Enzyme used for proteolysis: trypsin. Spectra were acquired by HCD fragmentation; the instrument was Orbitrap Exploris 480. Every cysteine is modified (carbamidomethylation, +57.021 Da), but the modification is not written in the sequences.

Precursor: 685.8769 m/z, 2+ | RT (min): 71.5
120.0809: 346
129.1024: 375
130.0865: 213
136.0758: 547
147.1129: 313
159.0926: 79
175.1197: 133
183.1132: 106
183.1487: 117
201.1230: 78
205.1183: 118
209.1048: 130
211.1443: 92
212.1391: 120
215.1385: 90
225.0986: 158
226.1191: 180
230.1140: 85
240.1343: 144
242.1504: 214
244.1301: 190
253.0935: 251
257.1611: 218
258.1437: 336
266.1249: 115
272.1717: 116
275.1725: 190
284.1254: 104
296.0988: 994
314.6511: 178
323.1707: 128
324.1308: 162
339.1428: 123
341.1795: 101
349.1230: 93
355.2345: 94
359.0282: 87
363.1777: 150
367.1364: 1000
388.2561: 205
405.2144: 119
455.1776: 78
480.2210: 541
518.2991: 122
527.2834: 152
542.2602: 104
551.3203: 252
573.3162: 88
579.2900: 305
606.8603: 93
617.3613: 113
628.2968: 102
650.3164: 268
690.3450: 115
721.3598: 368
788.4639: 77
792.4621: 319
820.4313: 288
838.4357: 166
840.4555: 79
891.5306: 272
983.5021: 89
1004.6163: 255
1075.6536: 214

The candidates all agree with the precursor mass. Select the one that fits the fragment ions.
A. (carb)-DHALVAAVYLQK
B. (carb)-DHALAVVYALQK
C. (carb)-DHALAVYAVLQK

Option: A; peptide: (carb)-DHALVAAVYLQK. The b and y ion matches total 16 for A, 12 for B and 12 for C.

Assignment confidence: 90%
Peak annotations:
m/z 147.1129: y1
m/z 275.1725: y2
m/z 388.2561: y3
m/z 551.3203: y4
m/z 792.4621: y7
m/z 891.5306: y8
m/z 1004.6163: y9
m/z 1075.6536: y10
m/z 606.8603: y11^2
m/z 296.0988: b2
m/z 367.1364: b3
m/z 480.2210: b4
m/z 579.2900: b5
m/z 721.3598: b7
m/z 820.4313: b8
m/z 983.5021: b9
m/z 129.1024: y1-18
m/z 130.0865: y1-17
m/z 257.1611: y2-18
m/z 258.1437: y2-17
m/z 349.1230: b3-18
m/z 339.1428: a3
m/z 209.1048: int. HA
m/z 242.1504: int. LQ
m/z 355.2345: int. ALVA
m/z 405.2144: int. YLQ
m/z 136.0758: imm Y